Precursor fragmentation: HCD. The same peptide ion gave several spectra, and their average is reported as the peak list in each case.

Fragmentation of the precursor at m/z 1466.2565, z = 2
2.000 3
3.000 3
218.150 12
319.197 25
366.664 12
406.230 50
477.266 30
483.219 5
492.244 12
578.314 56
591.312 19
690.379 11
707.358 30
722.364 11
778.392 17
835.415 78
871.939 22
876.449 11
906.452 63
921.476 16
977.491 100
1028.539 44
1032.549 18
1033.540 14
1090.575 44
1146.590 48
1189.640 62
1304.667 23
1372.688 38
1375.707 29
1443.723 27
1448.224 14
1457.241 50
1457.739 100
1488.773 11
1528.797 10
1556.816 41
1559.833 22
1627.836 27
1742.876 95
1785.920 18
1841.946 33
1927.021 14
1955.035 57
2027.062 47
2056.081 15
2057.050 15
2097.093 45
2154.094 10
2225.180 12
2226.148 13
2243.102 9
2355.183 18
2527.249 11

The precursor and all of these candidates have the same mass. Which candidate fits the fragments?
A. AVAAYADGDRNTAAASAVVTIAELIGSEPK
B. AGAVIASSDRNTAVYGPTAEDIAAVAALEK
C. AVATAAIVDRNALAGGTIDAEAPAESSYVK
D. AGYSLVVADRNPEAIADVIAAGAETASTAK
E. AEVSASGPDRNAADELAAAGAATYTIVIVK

D, namely AGYSLVVADRNPEAIADVIAAGAETASTAK.

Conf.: 0.99
Peak assignments:
- 218.150: y(2)
- 319.197: y(3)
- 406.230: y(4)
- 477.266: y(5)
- 578.314: y(6)
- 707.358: y(7)
- 778.392: y(8)
- 835.415: y(9)
- 906.452: y(10)
- 977.491: y(11)
- 1090.575: y(12)
- 1189.640: y(13)
- 1304.667: y(14)
- 1375.707: y(15)
- 1488.773: y(16)
- 1559.833: y(17)
- 1785.920: y(19)
- 2056.081: y(21)
- 1028.539: y(21)++
- 492.244: b(5)
- 591.312: b(6)
- 690.379: b(7)
- 876.449: b(9)
- 1032.549: b(10)
- 1146.590: b(11)
- 1372.688: b(13)
- 1443.723: b(14)
- 1556.816: b(15)
- 1627.836: b(16)
- 1742.876: b(17)
- 871.939: b(17)++
- 1841.946: b(18)
- 921.476: b(18)++
- 1955.035: b(19)
- 2097.093: b(21)
- 2154.094: b(22)
- 2225.180: b(23)
- 1528.797: a(15)
- 1927.021: a(19)
- 1457.241: precursor-H2O++
- 1457.739: precursor-NH3++
- 1033.540: b(10) iso1
- 2226.148: b(23) iso1